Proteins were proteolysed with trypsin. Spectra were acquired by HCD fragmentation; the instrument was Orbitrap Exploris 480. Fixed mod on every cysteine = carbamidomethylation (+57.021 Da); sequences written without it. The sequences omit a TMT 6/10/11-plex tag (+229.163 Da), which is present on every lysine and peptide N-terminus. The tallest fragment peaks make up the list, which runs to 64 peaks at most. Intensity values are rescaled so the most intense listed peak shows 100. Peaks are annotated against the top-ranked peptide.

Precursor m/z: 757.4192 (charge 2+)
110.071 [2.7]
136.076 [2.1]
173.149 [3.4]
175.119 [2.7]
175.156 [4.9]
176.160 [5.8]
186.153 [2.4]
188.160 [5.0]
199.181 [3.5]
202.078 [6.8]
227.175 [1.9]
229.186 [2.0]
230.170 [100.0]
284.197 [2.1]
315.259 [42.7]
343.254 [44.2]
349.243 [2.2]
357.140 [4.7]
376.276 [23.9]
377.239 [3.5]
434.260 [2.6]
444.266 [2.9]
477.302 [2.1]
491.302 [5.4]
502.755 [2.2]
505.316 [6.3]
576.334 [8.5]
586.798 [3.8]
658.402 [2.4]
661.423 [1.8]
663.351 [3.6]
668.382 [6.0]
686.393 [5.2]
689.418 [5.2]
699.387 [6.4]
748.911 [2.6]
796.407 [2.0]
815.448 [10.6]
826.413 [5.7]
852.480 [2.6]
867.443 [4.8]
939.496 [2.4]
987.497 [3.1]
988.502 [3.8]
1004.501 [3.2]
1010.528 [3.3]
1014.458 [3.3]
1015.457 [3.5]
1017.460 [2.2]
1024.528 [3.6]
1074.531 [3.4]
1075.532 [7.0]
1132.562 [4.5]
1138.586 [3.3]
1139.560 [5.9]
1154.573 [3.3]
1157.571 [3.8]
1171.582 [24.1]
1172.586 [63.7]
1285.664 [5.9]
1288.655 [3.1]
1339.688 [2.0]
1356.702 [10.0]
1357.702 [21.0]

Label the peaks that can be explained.
136.076 = imm(Y), 230.170 = intact tag, 315.259 = a1, 343.254 = b1, 357.140 = PSGD internal, 376.276 = y1, 505.316 = y2, 668.382 = y3, 699.387 = b5, 748.911 = parent-NH3(2+), 815.448 = y4, 987.497 = y6, 988.502 = y6+i, 1074.531 = y7, 1171.582 = y8

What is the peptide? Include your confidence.
IPSGDFYEK
Confidence: firm

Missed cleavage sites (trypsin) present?
Missed cleavages: none.

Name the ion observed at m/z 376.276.
m/z: 376.276 | Ion: y1 | Description: the last residue (K), charge 1+